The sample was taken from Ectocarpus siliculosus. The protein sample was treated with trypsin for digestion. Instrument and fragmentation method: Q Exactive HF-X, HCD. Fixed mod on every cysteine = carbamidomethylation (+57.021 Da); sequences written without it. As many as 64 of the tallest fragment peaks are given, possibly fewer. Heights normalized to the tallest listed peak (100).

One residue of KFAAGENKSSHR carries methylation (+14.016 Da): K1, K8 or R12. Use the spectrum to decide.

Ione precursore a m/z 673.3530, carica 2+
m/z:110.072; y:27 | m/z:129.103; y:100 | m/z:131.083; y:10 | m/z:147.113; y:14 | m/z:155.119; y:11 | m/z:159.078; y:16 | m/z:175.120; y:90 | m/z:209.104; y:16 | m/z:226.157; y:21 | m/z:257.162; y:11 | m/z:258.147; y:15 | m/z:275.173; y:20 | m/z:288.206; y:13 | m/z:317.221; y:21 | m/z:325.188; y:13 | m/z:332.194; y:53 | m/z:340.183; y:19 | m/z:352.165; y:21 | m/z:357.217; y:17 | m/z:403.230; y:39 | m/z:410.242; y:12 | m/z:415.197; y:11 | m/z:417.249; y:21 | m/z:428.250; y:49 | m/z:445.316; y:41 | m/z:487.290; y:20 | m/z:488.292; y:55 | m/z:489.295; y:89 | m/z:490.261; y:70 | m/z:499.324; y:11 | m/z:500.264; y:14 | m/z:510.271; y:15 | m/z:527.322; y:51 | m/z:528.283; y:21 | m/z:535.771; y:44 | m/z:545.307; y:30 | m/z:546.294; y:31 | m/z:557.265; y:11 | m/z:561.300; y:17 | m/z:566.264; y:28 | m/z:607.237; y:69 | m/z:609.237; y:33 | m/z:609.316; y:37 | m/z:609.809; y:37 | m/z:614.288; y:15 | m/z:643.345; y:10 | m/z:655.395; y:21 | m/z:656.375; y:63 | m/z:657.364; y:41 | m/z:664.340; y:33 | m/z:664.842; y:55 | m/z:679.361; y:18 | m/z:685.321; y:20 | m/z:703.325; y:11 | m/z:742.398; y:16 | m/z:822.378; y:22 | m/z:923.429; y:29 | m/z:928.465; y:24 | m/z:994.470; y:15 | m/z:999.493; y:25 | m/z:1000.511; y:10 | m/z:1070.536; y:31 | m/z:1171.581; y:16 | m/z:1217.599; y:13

Ion evidence (y1 at 175.120 and b11 at 1171.581) fits K8, not R12. y10^2+ at 535.771, y11^2+ at 609.316 and y10 at 1070.536 will fit K8 but will not fit K1. The modification is located at K8, i.e. KFAAGENK(me)SSHR.

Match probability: 0.98
Fragment annotation:
110.072  imm. H
175.120  y1
535.771  y10^2+
609.316  y11^2+
664.340  parent-H2O^2+
664.842  parent-NH3^2+
742.398  y6
928.465  y8
999.493  y9
1070.536  y10
1171.581  b11
1217.599  y11